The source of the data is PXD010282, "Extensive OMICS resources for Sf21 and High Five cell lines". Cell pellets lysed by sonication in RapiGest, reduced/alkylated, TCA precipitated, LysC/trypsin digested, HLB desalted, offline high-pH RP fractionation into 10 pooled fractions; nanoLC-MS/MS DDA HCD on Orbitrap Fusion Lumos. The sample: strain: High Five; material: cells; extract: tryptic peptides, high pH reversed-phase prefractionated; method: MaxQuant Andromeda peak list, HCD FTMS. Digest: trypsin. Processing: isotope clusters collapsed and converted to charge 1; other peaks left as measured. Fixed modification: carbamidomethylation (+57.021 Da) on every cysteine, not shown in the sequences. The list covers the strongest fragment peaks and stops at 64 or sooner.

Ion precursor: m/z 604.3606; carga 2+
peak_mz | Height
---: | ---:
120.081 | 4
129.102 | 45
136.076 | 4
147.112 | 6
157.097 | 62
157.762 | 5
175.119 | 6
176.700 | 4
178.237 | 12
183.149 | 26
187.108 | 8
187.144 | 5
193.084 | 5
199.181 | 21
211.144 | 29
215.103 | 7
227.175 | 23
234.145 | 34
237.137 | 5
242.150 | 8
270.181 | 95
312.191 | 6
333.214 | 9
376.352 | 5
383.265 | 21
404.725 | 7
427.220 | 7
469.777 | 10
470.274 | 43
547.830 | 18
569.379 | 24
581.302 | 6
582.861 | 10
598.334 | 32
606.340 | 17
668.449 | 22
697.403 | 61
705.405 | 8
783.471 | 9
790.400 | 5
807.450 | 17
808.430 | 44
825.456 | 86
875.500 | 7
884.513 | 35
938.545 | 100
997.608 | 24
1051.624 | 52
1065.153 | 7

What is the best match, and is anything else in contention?
  (carb)-LLLQVQHVSK	highly likely

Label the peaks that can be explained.
938.545 (y8) | 270.181 (b2) | 825.456 (y7) | 157.097 (b1) | 697.403 (y6) | 1051.624 (y9) | 129.102 (a1) | 808.430 (y7-NH3) | 470.274 (y4) | 234.145 (y2) | 598.334 (y5) | 227.175 (internal-LL) | 383.265 (b3) | 199.181 (internal-LL-CO) | 807.450 (y7-H2O) | 469.777 (y8 2+) | 333.214 (y3) | 242.150 (internal-LQ) | 187.108 (internal-VS) | 404.725 (y7-NH3 2+) | 875.500 (b7) | 147.112 (y1) | 581.302 (y5-NH3) | 237.137 (internal-HV)

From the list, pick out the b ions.
b1, b2, b3 and b7.

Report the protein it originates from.
ADP/ATP translocase (LOC118279039, A0A2H1WC32, Spodoptera frugiperda), residues 36 to 45; the same sequence is also encoded elsewhere (other genes: 1).

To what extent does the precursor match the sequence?
A theoretical m/z of 604.3615 puts the error at -1.5 ppm.

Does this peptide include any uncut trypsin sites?
Zero missed sites.